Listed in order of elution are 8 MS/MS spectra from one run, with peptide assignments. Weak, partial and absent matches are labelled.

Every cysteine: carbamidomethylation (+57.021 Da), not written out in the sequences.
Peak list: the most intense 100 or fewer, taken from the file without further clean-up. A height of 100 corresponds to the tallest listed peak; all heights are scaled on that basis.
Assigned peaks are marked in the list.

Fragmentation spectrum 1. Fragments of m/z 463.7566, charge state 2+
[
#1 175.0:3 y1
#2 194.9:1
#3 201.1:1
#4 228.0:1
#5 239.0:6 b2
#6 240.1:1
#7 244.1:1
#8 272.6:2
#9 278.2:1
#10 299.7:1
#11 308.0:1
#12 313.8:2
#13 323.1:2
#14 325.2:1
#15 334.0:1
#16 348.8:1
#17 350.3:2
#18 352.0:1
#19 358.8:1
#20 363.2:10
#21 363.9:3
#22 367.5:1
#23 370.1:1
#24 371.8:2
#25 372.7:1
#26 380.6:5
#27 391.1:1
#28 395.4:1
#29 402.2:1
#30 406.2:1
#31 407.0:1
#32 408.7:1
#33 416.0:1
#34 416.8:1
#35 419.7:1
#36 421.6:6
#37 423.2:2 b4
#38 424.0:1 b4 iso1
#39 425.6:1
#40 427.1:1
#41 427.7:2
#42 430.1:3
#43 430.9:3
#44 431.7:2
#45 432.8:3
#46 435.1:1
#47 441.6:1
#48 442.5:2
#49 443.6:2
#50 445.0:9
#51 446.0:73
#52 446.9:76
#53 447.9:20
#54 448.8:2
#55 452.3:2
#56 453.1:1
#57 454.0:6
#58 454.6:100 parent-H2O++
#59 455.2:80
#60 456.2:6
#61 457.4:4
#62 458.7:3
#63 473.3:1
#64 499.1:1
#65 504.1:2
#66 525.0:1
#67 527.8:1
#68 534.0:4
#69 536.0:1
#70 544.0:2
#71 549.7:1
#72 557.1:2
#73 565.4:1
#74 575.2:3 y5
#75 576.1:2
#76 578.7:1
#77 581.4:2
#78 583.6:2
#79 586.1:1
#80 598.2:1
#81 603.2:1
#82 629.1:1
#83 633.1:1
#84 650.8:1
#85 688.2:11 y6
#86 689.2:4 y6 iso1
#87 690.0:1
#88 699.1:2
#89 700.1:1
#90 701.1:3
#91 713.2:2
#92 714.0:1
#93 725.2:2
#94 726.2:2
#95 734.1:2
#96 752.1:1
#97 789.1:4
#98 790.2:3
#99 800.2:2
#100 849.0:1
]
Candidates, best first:
- HTLAITDR [65%]

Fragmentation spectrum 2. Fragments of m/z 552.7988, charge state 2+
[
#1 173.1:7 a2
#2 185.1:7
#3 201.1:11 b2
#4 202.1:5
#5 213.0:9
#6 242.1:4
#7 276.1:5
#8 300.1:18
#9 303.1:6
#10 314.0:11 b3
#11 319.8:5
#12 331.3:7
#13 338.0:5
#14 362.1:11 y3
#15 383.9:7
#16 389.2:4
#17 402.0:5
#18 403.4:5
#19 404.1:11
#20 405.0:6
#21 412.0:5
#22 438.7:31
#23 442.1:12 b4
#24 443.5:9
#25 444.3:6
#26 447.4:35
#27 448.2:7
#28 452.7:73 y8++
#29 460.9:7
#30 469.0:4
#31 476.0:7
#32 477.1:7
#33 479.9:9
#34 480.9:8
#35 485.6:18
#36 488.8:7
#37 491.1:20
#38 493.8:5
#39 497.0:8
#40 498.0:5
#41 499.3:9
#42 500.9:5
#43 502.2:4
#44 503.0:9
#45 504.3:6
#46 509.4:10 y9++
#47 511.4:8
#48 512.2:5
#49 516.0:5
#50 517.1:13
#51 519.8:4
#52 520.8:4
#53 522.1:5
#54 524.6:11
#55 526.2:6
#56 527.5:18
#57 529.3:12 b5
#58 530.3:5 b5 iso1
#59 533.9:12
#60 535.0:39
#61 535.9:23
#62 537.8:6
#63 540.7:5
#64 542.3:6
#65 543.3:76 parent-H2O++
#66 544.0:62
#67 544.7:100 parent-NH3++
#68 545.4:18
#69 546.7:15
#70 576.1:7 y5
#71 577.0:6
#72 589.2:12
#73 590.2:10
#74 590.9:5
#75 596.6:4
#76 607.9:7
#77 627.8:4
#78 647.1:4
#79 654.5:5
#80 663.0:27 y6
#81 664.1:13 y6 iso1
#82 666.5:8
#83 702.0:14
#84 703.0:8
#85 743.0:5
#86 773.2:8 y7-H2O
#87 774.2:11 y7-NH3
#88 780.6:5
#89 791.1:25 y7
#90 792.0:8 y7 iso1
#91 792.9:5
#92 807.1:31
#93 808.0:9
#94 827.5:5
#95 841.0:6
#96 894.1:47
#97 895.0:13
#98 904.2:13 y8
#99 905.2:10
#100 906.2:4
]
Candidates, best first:
- SLLQSDVQSK [90%]
Elemental formula: C46H81N13O18; Matched intensity: 35%; Bonds covered: 6 of 9; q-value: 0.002

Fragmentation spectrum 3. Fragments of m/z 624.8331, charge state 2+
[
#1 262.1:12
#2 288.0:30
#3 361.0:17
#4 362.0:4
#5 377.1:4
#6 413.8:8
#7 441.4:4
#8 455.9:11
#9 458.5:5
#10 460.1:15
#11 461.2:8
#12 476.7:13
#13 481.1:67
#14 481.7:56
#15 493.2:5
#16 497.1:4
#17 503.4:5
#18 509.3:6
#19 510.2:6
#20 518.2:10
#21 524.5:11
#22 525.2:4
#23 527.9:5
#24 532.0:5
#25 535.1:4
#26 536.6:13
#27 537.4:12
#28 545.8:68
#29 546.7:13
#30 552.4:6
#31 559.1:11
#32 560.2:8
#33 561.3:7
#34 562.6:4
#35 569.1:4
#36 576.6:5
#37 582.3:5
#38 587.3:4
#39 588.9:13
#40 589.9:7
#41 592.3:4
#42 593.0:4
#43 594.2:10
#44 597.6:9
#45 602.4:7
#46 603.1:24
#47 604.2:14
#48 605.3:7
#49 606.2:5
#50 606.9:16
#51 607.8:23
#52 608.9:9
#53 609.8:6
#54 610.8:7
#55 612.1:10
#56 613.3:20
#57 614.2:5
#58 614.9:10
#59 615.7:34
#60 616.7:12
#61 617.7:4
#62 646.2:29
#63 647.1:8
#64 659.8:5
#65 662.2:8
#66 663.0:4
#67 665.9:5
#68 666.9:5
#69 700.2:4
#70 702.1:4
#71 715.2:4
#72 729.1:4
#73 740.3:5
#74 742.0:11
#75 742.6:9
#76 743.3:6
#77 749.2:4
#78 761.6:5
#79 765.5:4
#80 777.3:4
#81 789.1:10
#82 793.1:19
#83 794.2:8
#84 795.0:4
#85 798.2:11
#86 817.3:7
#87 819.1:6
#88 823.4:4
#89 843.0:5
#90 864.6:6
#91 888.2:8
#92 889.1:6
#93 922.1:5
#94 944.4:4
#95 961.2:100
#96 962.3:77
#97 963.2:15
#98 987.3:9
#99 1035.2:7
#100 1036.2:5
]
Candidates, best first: no confident match

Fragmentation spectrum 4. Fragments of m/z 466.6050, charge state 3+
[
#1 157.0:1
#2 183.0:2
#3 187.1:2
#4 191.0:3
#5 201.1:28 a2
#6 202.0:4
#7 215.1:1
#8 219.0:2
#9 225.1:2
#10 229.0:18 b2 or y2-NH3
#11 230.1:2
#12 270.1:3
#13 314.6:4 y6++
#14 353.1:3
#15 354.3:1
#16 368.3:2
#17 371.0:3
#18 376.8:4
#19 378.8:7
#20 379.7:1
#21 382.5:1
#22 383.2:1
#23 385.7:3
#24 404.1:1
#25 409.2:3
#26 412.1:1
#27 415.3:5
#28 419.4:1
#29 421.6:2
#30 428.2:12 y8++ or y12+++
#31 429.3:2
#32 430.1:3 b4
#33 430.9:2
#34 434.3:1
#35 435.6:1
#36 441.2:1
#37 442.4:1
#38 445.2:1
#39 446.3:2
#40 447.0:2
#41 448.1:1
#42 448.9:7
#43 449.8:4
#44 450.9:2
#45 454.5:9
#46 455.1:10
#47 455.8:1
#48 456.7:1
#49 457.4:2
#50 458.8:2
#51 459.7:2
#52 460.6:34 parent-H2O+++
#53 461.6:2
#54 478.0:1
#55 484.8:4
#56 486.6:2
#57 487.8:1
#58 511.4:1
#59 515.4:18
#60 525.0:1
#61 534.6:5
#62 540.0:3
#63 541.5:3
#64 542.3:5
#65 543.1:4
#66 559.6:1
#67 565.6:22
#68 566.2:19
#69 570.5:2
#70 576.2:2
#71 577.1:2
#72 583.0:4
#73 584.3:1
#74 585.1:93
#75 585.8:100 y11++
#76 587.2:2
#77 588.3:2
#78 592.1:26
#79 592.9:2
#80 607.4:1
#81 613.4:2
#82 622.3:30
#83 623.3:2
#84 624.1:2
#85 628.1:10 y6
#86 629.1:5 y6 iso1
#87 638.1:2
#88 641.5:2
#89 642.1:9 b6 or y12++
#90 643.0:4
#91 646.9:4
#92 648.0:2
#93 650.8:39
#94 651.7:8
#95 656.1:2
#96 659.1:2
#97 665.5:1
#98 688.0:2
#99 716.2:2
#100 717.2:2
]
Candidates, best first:
- DLSNLVKPGDIVK [75%]

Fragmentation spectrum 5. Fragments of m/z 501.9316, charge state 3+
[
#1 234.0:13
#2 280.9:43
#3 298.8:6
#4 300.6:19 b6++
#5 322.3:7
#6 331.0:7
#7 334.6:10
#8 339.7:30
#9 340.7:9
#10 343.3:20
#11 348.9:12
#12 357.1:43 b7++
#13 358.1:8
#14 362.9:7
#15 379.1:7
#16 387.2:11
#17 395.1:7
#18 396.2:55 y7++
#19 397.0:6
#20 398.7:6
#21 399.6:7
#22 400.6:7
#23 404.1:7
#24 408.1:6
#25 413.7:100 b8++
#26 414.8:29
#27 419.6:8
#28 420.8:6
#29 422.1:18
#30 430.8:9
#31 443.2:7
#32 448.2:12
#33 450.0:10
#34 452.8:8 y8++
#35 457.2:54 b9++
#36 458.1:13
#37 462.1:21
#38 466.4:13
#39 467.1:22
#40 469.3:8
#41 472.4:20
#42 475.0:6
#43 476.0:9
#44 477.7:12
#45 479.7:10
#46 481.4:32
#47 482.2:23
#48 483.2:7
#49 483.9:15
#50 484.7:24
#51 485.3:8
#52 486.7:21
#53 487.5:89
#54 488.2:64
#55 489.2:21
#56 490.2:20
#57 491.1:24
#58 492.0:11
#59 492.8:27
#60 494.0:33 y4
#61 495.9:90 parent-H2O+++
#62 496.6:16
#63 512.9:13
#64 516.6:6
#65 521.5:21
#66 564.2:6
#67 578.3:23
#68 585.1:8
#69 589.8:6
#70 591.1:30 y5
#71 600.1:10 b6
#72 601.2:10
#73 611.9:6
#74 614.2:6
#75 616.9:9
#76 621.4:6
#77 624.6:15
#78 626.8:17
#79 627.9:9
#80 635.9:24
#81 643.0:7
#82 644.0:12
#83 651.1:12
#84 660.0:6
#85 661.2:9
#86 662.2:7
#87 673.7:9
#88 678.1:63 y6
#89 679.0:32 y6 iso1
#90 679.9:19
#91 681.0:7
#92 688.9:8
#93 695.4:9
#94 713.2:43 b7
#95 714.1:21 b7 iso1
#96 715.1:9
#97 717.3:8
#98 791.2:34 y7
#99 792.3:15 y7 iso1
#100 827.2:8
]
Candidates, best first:
- SNSSSHLLSPSLFK [55%]

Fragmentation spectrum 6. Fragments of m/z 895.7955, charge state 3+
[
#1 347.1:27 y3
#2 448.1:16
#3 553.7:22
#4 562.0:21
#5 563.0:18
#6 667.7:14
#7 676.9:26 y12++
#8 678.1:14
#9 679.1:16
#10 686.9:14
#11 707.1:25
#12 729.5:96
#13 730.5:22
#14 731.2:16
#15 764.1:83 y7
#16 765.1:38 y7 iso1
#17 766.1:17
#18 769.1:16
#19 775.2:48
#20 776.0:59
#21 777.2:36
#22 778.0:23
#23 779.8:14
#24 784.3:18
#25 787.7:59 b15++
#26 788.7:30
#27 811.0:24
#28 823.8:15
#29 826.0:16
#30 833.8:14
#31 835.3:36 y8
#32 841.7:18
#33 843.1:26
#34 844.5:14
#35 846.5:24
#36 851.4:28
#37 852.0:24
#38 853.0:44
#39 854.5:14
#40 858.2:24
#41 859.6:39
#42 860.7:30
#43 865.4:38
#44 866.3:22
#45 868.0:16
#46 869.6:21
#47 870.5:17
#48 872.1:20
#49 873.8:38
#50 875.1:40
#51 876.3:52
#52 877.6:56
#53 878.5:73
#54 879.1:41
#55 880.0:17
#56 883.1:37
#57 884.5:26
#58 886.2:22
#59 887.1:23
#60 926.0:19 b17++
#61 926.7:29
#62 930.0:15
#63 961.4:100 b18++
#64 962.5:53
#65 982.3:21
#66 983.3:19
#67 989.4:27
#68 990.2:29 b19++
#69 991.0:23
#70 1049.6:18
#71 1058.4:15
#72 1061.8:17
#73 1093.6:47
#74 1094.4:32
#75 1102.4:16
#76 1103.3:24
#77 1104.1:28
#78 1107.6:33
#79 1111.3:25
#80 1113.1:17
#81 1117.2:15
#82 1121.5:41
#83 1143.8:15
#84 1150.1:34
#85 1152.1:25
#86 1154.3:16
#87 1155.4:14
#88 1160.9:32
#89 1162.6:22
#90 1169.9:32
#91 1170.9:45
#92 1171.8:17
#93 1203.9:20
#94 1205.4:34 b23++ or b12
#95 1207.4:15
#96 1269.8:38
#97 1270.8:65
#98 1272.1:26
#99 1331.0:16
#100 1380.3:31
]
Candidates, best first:
- DRPAASVNPVVVQQLEFAGCTVAEK [95%]
Elemental formula: C116H189N33O38S; Matched intensity: 16%; Bonds covered: 6 of 24; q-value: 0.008

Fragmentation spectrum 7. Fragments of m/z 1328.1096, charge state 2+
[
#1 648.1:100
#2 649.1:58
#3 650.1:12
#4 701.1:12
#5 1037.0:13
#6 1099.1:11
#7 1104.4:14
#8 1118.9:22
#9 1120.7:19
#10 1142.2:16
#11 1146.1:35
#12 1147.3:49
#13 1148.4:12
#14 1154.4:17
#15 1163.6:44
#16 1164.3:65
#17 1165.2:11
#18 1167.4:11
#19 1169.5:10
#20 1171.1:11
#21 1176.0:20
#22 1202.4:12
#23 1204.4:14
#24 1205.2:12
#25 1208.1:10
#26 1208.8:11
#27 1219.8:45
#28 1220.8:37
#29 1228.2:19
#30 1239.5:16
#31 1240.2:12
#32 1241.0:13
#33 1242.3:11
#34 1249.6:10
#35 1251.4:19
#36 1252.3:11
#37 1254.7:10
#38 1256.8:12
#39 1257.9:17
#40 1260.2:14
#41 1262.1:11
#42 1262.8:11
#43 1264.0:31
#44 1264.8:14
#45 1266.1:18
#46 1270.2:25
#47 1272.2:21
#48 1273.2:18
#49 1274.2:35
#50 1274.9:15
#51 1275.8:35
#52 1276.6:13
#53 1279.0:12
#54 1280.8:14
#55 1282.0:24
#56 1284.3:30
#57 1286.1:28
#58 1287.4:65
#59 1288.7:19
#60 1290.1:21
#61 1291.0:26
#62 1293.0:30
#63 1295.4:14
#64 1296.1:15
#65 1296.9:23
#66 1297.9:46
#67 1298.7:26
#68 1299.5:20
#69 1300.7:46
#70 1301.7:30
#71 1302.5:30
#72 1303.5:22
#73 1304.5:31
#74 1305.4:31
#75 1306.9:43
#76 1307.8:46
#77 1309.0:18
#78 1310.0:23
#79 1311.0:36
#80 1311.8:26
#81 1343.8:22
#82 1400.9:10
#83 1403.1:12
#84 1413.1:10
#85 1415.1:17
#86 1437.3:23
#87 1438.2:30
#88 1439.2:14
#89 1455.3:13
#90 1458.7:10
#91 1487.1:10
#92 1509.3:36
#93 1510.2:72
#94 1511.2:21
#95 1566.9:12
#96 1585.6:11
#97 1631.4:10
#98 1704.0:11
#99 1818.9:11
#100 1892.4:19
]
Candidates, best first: not identified

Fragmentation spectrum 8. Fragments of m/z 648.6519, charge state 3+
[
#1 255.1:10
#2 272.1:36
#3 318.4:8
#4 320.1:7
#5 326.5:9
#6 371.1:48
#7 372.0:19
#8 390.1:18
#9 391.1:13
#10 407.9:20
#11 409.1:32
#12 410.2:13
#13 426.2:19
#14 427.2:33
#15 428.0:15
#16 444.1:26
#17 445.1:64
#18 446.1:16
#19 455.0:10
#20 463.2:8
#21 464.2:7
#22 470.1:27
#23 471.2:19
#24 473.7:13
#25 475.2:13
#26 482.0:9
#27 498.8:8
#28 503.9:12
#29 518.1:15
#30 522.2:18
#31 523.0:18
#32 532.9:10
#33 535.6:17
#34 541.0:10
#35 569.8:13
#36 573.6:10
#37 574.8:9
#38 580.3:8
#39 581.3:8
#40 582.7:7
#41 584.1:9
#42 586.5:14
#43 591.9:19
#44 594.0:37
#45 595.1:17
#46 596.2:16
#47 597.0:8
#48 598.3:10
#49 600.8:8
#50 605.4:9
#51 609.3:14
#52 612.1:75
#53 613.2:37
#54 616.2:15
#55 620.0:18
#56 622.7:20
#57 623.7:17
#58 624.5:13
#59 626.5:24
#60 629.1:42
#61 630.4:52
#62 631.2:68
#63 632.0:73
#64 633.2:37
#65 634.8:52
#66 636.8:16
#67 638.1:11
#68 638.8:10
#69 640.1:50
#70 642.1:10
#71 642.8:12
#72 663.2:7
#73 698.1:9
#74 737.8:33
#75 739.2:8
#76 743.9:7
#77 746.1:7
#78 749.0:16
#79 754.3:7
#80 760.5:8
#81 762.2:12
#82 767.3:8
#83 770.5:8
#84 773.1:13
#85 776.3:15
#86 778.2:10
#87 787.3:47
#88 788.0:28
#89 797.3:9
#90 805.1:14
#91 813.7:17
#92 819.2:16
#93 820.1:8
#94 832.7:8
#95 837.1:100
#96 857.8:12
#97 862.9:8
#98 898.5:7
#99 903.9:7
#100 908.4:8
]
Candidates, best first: unassigned

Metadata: The proteins had been digested by trypsin. Precursors were fragmented using CID. The fragment scans are low resolution (about ±0.5 m/z).